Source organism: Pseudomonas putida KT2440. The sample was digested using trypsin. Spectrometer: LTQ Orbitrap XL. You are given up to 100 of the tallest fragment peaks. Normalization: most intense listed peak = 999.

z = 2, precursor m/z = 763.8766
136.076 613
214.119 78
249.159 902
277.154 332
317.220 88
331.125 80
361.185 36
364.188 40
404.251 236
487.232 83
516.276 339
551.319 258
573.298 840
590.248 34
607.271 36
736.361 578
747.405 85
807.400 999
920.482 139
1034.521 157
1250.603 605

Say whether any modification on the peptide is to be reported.
No modification to report.

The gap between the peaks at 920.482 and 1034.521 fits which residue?
They sit 114.039 apart, and that matches asparagine (N) (residue mass 114.043).

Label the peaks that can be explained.
516.276: y5, 573.298: y6 +G, 736.361: y7 +Y, 807.400: y8 +A, 920.482: y9 +I, 1034.521: y10 +N, 1250.603: y12 +SE, 277.154: b2 +IY, 364.188: b3 +S, 607.271: b5 +EN, 590.248: b5-NH3, 249.159: a2, 331.125: int(SEN), 136.076: immonium Y

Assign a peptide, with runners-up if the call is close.
- IYSENIAYGPANSK (confidence 99%)

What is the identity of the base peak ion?
m/z 807.400 is labelled y8, which refers to the last 8 residues (AYGPANSK), charge 1+.

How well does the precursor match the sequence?
The error is -1.7 ppm, given a calculated m/z of 763.8779.

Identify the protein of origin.
Polyamine ABC transporter, periplasmic polyamine-binding protein (PP_0412, Q88QS6), residues 282 to 295.

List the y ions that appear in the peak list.
y5, y6, y7, y8, y9, y10 and y12.